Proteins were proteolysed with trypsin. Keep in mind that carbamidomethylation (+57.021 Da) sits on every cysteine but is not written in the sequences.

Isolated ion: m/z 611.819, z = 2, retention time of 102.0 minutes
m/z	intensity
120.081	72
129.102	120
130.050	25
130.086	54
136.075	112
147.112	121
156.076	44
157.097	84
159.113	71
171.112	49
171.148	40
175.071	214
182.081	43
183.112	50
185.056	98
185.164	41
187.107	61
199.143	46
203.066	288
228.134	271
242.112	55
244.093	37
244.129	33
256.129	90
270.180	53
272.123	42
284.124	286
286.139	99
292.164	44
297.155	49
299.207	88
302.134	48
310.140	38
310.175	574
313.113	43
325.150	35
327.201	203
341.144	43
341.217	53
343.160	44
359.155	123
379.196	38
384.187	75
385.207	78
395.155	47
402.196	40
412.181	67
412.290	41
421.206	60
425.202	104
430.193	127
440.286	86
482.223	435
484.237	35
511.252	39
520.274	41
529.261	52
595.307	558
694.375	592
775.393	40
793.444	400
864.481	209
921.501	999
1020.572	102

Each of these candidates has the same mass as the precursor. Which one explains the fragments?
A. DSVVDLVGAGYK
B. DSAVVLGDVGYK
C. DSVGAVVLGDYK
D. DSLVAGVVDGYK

The answer is C. b and y ions matched in the spectrum: 6 for A, 4 for B, 15 for C and 5 for D.

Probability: 0.99
Matched peaks:
* 921.50 = y9
* 694.38 = y6
* 310.18 = y2
* 595.31 = y5
* 482.22 = y4
* 793.44 = y7
* 203.07 = b2
* 284.12 = b3-H2O
* 228.13 = internal-VGA
* 175.07 = a2
* 864.48 = y8
* 327.20 = internal-VGAV
* 430.19 = b5
* 359.16 = b4
* 147.11 = y1
* 129.10 = y1-H2O
* 136.08 = immonium Y
* 425.20 = y3
* 1020.57 = y10
* 286.14 = internal-LGD
* 185.06 = b2-H2O
* 157.10 = internal-VG
* 385.21 = internal-VLGD
* 159.11 = internal-SV-CO
* 412.18 = b5-H2O
* 187.11 = internal-SV
* 130.09 = y1-NH3
* 270.18 = internal-AVV
* 529.26 = b6
* 171.11 = internal-AV
* 302.13 = b3
* 199.14 = internal-VV
* 292.16 = y2-H2O
* 341.14 = b4-H2O
* 171.15 = internal-VV-CO
* 402.20 = a5
* 511.25 = b6-H2O
* 244.13 = internal-SVG